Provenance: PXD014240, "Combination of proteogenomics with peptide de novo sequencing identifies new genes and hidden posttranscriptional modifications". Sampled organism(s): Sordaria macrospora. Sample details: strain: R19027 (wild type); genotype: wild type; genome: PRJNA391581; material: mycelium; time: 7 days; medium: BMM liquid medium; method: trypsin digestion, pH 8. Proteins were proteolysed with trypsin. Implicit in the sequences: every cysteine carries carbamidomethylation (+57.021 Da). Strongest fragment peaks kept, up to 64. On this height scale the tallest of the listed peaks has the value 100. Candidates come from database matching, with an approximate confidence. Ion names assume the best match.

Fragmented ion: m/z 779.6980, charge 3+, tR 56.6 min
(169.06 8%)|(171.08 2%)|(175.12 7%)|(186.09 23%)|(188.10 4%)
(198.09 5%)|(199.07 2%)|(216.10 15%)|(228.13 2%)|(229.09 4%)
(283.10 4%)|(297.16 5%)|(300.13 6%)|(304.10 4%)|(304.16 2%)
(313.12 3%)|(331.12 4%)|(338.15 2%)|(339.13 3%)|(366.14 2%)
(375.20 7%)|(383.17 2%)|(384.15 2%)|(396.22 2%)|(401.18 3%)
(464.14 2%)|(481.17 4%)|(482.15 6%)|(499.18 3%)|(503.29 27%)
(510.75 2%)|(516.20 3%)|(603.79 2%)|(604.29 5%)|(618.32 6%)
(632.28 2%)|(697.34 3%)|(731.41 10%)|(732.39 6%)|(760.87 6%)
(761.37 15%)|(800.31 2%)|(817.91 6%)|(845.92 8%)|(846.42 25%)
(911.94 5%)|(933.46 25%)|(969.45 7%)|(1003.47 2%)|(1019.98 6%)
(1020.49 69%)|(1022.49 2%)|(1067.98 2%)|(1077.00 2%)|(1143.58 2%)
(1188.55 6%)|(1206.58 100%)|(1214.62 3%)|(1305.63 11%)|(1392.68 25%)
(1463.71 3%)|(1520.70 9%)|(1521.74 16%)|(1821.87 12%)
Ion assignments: {"169.06": "b2-NH3+", "175.12": "y1+", "186.09": "b2+", "188.10": "y3++", "198.09": "internal NT-H2O", "216.10": "internal NT", "228.13": "internal GLG", "229.09": "internal NN", "283.10": "b3-NH3+", "300.13": "b3+", "304.10": "internal DMG", "304.16": "y2+", "313.12": "internal NTD-H2O", "331.12": "internal NTD", "375.20": "y3+", "383.17": "b4-H2O+", "384.15": "b4-NH3+", "401.18": "b4+", "499.18": "b5-NH3+", "503.29": "y4+", "510.75": "y9++", "516.20": "b5+", "603.79": "y10++", "618.32": "y5+", "731.41": "y6+", "760.87": "y14++", "800.31": "b8-NH3+", "845.92": "y16++", "846.42": "y7+", "933.46": "y8+", "1003.47": "y9-NH3+", "1020.49": "y9+", "1067.98": "y20-NH3++", "1188.55": "y10-H2O+", "1206.58": "y10+", "1305.63": "y11+", "1392.68": "y12+", "1463.71": "y13+", "1821.87": "y17+"}
Potential peptides:
  ANNTDMGLGASVWSSDLDKAER (99%)
PTMs: none
Molecular formula: C96H153N29O37S
Calculated mass: 2336.0703 Da
Matched intensity: 79%
Backbone bonds with an ion: 19 of 21
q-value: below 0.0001
Precursor neutral mass: 2336.072 Da
Residues the ladder does not order: A1-N2, G7-L8